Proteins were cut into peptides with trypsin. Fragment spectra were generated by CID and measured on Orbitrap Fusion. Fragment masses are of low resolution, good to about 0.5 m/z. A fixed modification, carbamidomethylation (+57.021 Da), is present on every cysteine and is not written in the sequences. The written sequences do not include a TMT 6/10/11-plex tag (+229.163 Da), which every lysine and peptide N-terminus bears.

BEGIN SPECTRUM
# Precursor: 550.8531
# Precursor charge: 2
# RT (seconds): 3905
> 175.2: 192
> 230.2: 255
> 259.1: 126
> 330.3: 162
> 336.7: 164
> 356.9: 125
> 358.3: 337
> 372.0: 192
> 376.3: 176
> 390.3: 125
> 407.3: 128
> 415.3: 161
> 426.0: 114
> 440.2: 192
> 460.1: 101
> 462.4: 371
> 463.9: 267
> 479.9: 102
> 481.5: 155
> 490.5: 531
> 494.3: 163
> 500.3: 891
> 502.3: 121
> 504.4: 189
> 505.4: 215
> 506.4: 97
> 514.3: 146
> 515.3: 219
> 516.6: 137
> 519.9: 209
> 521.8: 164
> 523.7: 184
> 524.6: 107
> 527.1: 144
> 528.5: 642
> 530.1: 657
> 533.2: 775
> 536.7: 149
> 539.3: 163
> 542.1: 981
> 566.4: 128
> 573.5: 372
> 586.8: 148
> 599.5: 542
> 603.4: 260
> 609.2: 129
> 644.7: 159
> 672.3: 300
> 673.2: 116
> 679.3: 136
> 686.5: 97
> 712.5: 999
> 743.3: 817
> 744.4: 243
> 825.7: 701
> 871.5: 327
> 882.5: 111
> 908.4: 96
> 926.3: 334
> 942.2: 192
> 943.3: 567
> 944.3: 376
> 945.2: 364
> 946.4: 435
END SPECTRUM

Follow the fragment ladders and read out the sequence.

The 2+ precursor ion, m/z 550.8531, has neutral mass 1099.692 Da.

y-ion series, C-terminus onward, starting at 19.018 (water plus a proton):
y1 175.2: +156.2 = R
y 502.3: +327.1 = a stretch of undetermined residues
y 573.5: +71.2 = A
y 686.5: +113.0 = L/I
y 743.3: +56.8 = G
What is left from the last y ion to MH+: 357.4 = Q with the terminal +229.16

From the N-terminus, the b series, with one proton (1.007) as its origin:
b1 358.3: +357.3 = Q with the terminal +229.16
b2 415.3: +57.0 = G
b3 528.5: +113.2 = L/I
b4 599.5: +71.0 = A
b5 712.5: +113.0 = L/I
b6 825.7: +113.2 = L/I
Difference between MH+ less water and the last b ion: 257.0 = a gap that fits A + W, or C(+57.02) + P, or E + Q, or R + T (order open)

From b 825.7, y 175.2 and the neutral mass: 100.8 = T

The spectrum is assigned to QGIALLTR, calculated mass 1099.692 Da. Caveat: nothing in these steps tells L from I.

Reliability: very strong, 99%
Identified fragments:
175.2	y_1
259.1	y_2-NH3
330.3	a_1
358.3	b_1
415.3	b_2
500.3	a_3
502.3	y_4
528.5	b_3
542.1	p-H2O^2
573.5	y_5
599.5	b_4
686.5	y_6
712.5	b_5
743.3	y_7
744.4	y_7 isotope
825.7	b_6